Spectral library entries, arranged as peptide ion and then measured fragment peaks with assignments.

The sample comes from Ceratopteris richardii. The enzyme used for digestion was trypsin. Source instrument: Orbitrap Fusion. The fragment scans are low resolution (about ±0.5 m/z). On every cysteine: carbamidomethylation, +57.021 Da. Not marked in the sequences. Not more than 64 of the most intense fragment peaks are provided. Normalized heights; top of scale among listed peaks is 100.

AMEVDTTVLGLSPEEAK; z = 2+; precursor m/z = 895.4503
(1550.67 2.5),
(1549.71 5.1),
(1334.52 4.4),
(1317.46 2.7),
(1316.43 2.9),
(1238.58 3.4),
(1237.58 5.3),
(1218.58 3.5) (b12+i),
(1217.49 3.9) (b12),
(1150.52 2.5),
(1132.58 2.3),
(1131.54 5.6) (b11+i),
(1130.48 7.3) (b11),
(1113.53 2.7) (b11-H2O+i),
(1112.53 4.8) (b11-H2O),
(1050.45 2.9),
(1049.49 5.0),
(1043.45 4.3),
(1042.47 3.6) (y10),
(1017.45 2.5) (b10),
(978.47 2.5),
(977.46 2.4),
(961.37 4.1) (b9+i),
(960.40 5.3) (b9),
(944.40 7.0) (y9+i),
(943.44 11.0) (y9),
(942.43 3.6) (b9-H2O),
(906.53 2.4),
(886.49 9.8) (parent-H2O(2+)),
(885.65 2.7),
(878.51 10.0),
(877.68 8.2),
(847.32 5.1) (b8),
(831.43 8.4) (y8+i),
(830.38 16.9) (y8),
(829.37 4.3) (b8-H2O),
(825.08 9.9),
(819.48 2.4),
(818.41 2.4),
(813.39 2.7) (y8-NH3),
(812.28 2.4),
(811.30 2.8),
(810.47 5.2),
(796.43 4.4),
(795.31 5.1),
(794.34 3.4) (y15(2+)),
(787.41 5.2),
(776.59 2.7),
(775.56 100.0),
(773.26 2.9) (y7),
(767.03 2.8),
(766.29 3.3),
(757.45 3.7),
(752.23 3.3),
(748.40 6.1) (b7),
(747.43 5.5),
(730.34 3.1),
(661.27 6.2) (y6+i),
(660.29 16.4) (y6),
(601.40 2.6),
(574.20 2.8) (y5+i),
(573.22 6.9) (y5),
(554.31 2.3),
(417.30 2.3)
Match probability: 0.99

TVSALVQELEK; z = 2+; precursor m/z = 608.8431
(1071.61 4.1) (b10+i),
(1070.57 6.9) (b10),
(1053.49 4.9),
(1052.48 5.4) (b10-H2O),
(1017.52 41.2) (y9+i),
(1016.51 92.2) (y9),
(991.48 6.6),
(942.54 3.9) (b9+i),
(941.46 10.5) (b9),
(930.50 3.7) (y8+i),
(929.52 7.0) (y8),
(923.47 4.8) (b9-H2O),
(871.44 5.0),
(870.52 9.1),
(869.49 3.3),
(863.41 5.5),
(859.50 5.6) (y7+i),
(858.45 14.1) (y7),
(810.87 4.1),
(799.73 6.9),
(776.44 3.7),
(746.36 14.6) (y6+i),
(745.42 38.0) (y6),
(700.55 3.2) (b7+i),
(699.42 7.7) (b7),
(681.50 5.2),
(647.34 6.5) (y5+i),
(646.35 27.9) (y5),
(600.02 57.7) (parent-H2O(2+)),
(599.12 8.1),
(597.72 4.1),
(596.82 6.0),
(592.34 26.5),
(591.32 100.0),
(590.28 9.6),
(588.78 4.3),
(587.59 7.5),
(586.66 7.4),
(581.65 3.4),
(575.16 3.2),
(573.32 3.4),
(572.34 6.6),
(571.15 12.2),
(554.53 5.2) (b6-H2O+i),
(553.33 13.4) (b6-H2O),
(552.45 3.9),
(535.33 4.6),
(519.38 3.3) (y4+i),
(518.29 12.8) (y4),
(508.85 17.2) (y9(2+)),
(486.35 5.1),
(485.06 5.4),
(472.27 11.3) (b5),
(454.23 14.6) (b5-H2O),
(444.17 3.4),
(436.38 5.3),
(435.52 4.5),
(430.33 5.9),
(359.17 3.3) (b4),
(355.12 4.0),
(346.33 4.4),
(341.16 8.6) (b4-H2O),
(276.23 3.4) (y2),
(201.09 9.9) (b2)
Match probability: 0.99

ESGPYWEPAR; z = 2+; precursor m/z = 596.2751
(925.39 5.9),
(924.47 11.0),
(875.24 3.7),
(849.21 5.4),
(848.38 5.9),
(847.31 9.5),
(836.58 4.0),
(832.31 5.5) (b7-H2O+i),
(831.33 15.1) (b7-H2O),
(821.43 3.3),
(778.24 4.1),
(777.24 4.9),
(776.22 5.3),
(763.45 4.3),
(754.27 4.9),
(741.68 3.8),
(733.13 3.9),
(721.04 3.3),
(720.35 4.3) (b6),
(703.32 10.3) (b6-H2O+i),
(702.14 30.8) (b6-H2O),
(689.41 3.6),
(684.55 7.3),
(674.26 3.7),
(659.30 5.7) (y5+i),
(658.32 26.4) (y5),
(637.73 3.7),
(589.70 3.4),
(588.42 4.3),
(587.33 100.0) (parent-H2O(2+)),
(586.60 95.8),
(585.05 4.0),
(583.99 7.3),
(579.96 4.2),
(579.13 8.8),
(578.18 49.3),
(574.52 7.2),
(556.61 4.1),
(555.32 4.1),
(553.16 8.4),
(547.92 3.6),
(540.37 3.5),
(539.59 6.0),
(533.87 5.8),
(531.31 8.1),
(518.32 3.2),
(517.25 9.7) (b5-H2O+i),
(516.20 42.8) (b5-H2O),
(510.74 6.2),
(509.94 7.0),
(502.50 3.5),
(489.10 9.5),
(488.25 23.8) (y8(2+)),
(487.19 4.7),
(482.37 3.4),
(474.34 3.3),
(473.16 16.0) (y4+i),
(472.20 50.6) (y4),
(459.84 8.1) (y7(2+)),
(438.40 6.7),
(358.05 3.4),
(344.30 5.7),
(343.15 27.0) (y3),
(248.99 5.1)
Match probability: 0.99